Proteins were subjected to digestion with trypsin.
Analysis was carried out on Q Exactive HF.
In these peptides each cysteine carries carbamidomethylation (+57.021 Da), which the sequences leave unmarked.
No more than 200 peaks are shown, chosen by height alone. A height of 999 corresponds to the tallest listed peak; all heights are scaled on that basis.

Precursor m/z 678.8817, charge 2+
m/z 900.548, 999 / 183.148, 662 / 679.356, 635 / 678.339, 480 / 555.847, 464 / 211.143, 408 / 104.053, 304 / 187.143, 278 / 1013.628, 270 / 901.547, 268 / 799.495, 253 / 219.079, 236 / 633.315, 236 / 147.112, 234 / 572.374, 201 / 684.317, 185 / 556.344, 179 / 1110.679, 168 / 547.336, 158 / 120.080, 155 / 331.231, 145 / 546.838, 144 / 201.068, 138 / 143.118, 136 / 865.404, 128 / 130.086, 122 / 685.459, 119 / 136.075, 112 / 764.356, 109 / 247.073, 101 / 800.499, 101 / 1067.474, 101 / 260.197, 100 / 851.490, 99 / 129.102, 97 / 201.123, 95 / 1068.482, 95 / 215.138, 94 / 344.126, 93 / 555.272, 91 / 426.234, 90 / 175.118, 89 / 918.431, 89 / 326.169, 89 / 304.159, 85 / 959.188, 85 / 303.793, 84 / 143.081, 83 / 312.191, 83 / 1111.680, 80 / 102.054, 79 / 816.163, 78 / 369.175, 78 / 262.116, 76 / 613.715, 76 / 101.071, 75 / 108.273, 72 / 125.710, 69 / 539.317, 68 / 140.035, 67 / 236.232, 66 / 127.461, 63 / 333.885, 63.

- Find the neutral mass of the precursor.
  First m/z − 1.00728, then × 2: 1355.749 Da.

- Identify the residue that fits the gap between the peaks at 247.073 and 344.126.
  For a gap of 97.053, the match is proline (P), with residue mass 97.053.

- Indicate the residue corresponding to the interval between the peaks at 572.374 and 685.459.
  A gap of 113.085 fits leucine or isoleucine (L/I), residue mass 113.084.

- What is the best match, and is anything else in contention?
  1. MDPLTNIQIALK, 99%

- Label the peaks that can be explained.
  [(101.071, "immonium Q"), (104.053, "immonium M"), (129.102, "y1-H2O"), (130.086, "y1-NH3"), (147.112, "y1"), (183.148, "PL-CO internal"), (187.143, "LT-CO internal"), (211.143, "PL internal"), (215.138, "LT internal"), (219.079, "a2"), (247.073, "b2"), (260.197, "y2"), (312.191, "PLT internal"), (326.169, "DPL internal"), (331.231, "y3"), (344.126, "b3"), (426.234, "PLTN internal"), (539.317, "PLTNI internal"), (546.838, "y10-H2O²⁺"), (547.336, "y10-NH3²⁺"), (555.847, "y10²⁺"), (556.344, "y10²⁺+i"), (572.374, "y5"), (685.459, "y6"), (799.495, "y7"), (800.499, "y7+i"), (900.548, "y8"), (901.547, "y8+i"), (1013.628, "y9"), (1110.679, "y10"), (1111.680, "y10+i")]

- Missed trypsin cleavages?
  It has none.

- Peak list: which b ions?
  b2 and b3.

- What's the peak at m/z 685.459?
  The peak at m/z 685.459 is y6: the last 6 residues (IQIALK), charge 1+.

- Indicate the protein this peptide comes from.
  AP complex subunit beta (LOC116292641, A0A6P8HJ22, Actinia tenebrosa), residues 799 to 810.